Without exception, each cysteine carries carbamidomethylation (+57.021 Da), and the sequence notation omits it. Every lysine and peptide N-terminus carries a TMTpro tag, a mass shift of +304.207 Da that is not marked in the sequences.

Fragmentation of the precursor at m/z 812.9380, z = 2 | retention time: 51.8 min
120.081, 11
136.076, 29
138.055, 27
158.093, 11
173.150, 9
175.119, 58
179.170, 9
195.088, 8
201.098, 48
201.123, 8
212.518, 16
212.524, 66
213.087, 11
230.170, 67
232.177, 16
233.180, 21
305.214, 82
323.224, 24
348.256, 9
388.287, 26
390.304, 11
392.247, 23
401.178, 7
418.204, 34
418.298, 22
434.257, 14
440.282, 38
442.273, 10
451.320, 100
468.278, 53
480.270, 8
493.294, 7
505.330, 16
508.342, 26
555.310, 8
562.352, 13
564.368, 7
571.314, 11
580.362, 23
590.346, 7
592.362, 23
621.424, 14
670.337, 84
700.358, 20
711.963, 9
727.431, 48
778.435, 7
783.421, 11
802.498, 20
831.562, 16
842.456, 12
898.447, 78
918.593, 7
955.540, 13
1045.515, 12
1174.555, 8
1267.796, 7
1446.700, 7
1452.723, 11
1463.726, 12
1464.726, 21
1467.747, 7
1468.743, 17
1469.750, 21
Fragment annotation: y1 = 451.320, y2 = 580.362, y3 = 727.431, y4 = 842.456, y5 = 955.540, b1 = 468.278, b2 = 555.310, b3 = 670.337, b4 = 783.421, b5 = 898.447, b6 = 1045.515, b7 = 1174.555, y2-H2O = 562.352, a1 = 440.282, Imm-F = 120.081, Imm-Y = 136.076, intact tag = 305.214
Assignment: YSDLDFEK (near certain, 99%)
Chemical formula: C62[13C]14H115N11[15N]4O23
Theoretical neutral mass: 1623.8641 Da
Mass error: -1.7 ppm
Neutral mass: 1623.861 Da
Residues whose order the peaks leave open: none

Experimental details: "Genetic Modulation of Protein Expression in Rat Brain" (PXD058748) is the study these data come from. The sample originates from Rattus norvegicus. Sample conditions: material: whole brain. Proteins were cut into peptides with trypsin. Peptides were fragmented with HCD and the spectra were recorded on Orbitrap Fusion.